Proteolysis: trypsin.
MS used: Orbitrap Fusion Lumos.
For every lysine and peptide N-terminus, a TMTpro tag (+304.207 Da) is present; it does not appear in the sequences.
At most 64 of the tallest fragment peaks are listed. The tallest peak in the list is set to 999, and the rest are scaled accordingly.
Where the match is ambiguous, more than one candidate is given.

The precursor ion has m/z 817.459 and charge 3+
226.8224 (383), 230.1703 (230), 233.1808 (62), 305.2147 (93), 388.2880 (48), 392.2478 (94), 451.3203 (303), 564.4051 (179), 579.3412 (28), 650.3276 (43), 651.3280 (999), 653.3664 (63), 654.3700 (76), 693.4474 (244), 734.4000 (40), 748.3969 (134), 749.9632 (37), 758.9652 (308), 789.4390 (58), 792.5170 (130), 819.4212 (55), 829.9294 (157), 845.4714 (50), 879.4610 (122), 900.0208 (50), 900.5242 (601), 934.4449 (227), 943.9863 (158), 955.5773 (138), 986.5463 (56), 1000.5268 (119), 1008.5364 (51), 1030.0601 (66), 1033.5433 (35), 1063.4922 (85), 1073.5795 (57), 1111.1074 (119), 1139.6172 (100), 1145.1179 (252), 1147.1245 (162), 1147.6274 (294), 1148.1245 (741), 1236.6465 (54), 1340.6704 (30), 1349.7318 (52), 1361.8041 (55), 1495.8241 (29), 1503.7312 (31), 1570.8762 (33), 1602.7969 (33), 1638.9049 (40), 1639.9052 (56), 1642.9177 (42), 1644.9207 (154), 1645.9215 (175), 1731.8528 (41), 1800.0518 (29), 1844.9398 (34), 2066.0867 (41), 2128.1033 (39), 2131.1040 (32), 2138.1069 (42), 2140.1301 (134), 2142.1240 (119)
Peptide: SSGDPADQ(deam)KYVELK
Certainty: 0.99
Not ruled out: none in contention
Modified residues: deamidation on Q8; Monoisotopic mass: 2449.3522 Da; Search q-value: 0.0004; Measured neutral mass: 2449.355 Da; Residues whose order the peaks leave open: G3-D4, P5-A6
Assigned peaks: 305.21 (tag ion), 392.25 (b1), 451.32 (y1), 564.41 (y2), 651.33 (b4), 693.45 (y3), 748.40 (b9(2+)), 749.96 (y7-18(2+)), 758.97 (y7(2+)), 792.52 (y4), 819.42 (b6), 829.93 (b10(2+)), 845.47 (int. PADQ(deam)K), 879.46 (b11(2+)), 900.52 (y10(2+)), 934.44 (b7), 943.99 (b12(2+)), 955.58 (y5), 986.55 (y12(2+)), 1000.53 (b13(2+)), 1008.54 (int. PADQ(deam)KY), 1030.06 (y13(2+)), 1063.49 (b8), 1800.05 (y10)